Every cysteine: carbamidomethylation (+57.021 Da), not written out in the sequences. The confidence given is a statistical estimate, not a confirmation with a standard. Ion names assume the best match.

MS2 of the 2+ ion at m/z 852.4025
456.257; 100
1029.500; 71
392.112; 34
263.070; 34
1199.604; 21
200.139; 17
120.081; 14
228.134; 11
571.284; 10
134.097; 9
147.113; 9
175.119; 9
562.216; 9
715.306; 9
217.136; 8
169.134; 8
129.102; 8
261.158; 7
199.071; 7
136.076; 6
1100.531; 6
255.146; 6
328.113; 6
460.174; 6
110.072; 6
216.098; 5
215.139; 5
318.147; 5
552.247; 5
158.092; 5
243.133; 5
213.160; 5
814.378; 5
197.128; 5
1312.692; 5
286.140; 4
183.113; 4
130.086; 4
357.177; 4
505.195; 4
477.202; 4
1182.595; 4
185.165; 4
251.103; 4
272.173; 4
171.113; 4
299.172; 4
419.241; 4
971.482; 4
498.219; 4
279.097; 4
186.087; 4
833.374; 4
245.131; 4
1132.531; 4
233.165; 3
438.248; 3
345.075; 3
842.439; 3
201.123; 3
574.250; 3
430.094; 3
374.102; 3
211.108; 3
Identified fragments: 120.081 is Imm-F, 158.092 is y1-17, 169.134 is int PV-28, 171.113 is int IG, 175.119 is y1, 197.128 is int PV, 199.071 is b2-64, 215.139 is int EI-28, 243.133 is int EI, 255.146 is y2-17, 263.070 is b2, 272.173 is y2, 328.113 is b3-64, 374.102 is b3-18, 392.112 is b3, 438.248 is y4-18, 456.257 is y4, 477.202 is a4, 498.219 is b5-64, 505.195 is b4, 562.216 is b5, 571.284 is y5, 574.250 is int PVFDD, 833.374 is y7, 1029.500 is y9, 1199.604 is y11, 1312.692 is y12
Interpretation: M[+15.9949]DEIGIPVFDDPSPR
Confidence: 99%
PTMs: oxidation on M1
Molecular formula: C74H114N18O26S
Share of listed intensity explained: 66%
Backbone bonds with an ion: 10 of 14
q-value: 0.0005
Measured neutral mass: 1702.790 Da
Order not fixed by the main ion series: M1-D2, P7-V8, F9-D10, P12-S13

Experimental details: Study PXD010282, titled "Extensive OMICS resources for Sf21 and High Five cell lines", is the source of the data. Species in the dataset: Spodoptera frugiperda and Trichoplusia ni. Experimental condition: strain: Sf21; material: cells; extract: tryptic peptides, high pH reversed-phase prefractionated; method: MaxQuant Andromeda peak list, HCD FTMS. Proteins were subjected to digestion with trypsin. Fragment m/z values are singly charged equivalents where a charge could be assigned, and as recorded otherwise.